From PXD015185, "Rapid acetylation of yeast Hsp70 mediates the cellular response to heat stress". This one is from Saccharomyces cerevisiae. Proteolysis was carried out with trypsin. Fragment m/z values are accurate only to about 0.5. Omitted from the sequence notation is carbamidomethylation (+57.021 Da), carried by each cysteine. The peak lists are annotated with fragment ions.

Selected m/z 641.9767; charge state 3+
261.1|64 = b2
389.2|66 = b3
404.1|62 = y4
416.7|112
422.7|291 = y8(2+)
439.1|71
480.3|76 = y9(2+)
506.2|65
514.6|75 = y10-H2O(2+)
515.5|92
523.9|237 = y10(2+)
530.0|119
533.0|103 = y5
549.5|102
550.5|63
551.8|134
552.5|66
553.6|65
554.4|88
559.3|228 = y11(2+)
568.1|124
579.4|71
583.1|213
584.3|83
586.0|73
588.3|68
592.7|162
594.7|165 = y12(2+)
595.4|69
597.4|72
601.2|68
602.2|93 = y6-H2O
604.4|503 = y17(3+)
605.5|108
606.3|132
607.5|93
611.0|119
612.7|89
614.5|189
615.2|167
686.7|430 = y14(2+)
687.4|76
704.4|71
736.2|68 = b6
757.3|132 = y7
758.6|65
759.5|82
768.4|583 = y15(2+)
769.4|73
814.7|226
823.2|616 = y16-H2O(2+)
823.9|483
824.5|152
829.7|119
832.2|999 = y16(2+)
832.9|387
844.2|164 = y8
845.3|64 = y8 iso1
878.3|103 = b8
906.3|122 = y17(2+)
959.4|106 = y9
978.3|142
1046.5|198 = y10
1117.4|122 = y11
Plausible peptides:
1. IM[+15.9949]QYIAAASN[+0.9840]SHSESIGK [very strong, 98%]
Mods: oxidation on M2 and deamidation on N10 | Elemental formula: C81H130N22O30S | Calculated monoisotopic mass: 1922.9044 Da | Precursor mass error: +2.0 ppm | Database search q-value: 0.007 | Protein: Myosin-3 (MYO3, P36006) | Position in protein: 142-159 | Taxon: Saccharomyces cerevisiae | Precursor neutral mass: 1922.908 Da